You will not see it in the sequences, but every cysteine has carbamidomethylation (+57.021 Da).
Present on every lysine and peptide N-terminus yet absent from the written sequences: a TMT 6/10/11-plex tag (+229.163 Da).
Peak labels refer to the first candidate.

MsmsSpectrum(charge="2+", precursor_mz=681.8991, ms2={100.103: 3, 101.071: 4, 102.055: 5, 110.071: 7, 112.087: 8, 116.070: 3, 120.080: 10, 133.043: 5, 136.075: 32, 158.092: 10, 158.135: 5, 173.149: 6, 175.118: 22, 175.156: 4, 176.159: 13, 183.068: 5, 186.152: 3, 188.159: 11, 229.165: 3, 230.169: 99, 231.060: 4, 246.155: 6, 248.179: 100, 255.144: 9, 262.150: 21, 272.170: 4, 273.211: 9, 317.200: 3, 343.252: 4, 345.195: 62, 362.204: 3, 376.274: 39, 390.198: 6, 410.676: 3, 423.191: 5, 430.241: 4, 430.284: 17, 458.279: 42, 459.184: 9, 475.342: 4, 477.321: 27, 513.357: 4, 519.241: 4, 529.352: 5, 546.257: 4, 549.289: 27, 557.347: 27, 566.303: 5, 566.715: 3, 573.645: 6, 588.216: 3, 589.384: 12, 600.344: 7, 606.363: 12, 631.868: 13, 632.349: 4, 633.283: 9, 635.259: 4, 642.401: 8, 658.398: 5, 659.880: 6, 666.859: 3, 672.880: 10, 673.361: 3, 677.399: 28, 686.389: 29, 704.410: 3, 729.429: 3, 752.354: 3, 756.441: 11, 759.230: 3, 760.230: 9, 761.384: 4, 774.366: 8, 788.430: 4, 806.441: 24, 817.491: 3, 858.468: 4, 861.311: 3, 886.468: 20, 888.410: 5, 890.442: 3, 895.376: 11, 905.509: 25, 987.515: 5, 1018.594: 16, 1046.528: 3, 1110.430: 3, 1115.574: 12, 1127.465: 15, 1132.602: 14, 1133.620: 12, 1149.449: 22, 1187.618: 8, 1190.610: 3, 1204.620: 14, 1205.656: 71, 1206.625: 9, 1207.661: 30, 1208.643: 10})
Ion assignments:
102.055  imm E
230.169  intact tag
317.200  a1
345.195  b1
376.274  y1
430.284  a2
458.279  b2
477.321  y2
529.352  a3
557.347  b3
606.363  y3
658.398  a4
677.399  y4
686.389  b4
788.430  y5-H2O
806.441  y5
858.468  a6
886.468  b6
905.509  y6
987.515  b7
1018.594  y7
Possible sequences:
#1 DIVEAETK	99%
Chemical formula: C54[13C]8H105N11[15N]2O20
Theoretical neutral mass: 1361.7808 Da
Error: +2.1 ppm
Explained intensity: 39%
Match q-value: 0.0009
Organism: Nematostella vectensis
Observed mass: 1361.784 Da

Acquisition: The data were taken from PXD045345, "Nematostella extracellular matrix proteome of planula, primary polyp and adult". The sample originates from Nematostella vectensis. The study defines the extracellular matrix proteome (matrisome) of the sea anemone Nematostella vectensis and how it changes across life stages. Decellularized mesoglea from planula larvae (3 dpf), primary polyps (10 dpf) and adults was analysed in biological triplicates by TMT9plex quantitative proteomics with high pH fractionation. Mesoglea decellularized with N-lauryl-sarcosinate and water washes; proteins solubilized in 1 M DTT at 90 °C, TCA precipitated, SP3 trypsin digestion, TMT10plex labelling pooled as TMT9plex, offline high pH RP fractionation, LC-MS/MS on Q Exactive. Experimental condition: material: decellularized mesoglea (extracellular matrix). Digestion of the proteins employed trypsin. Recorded on Q Exactive.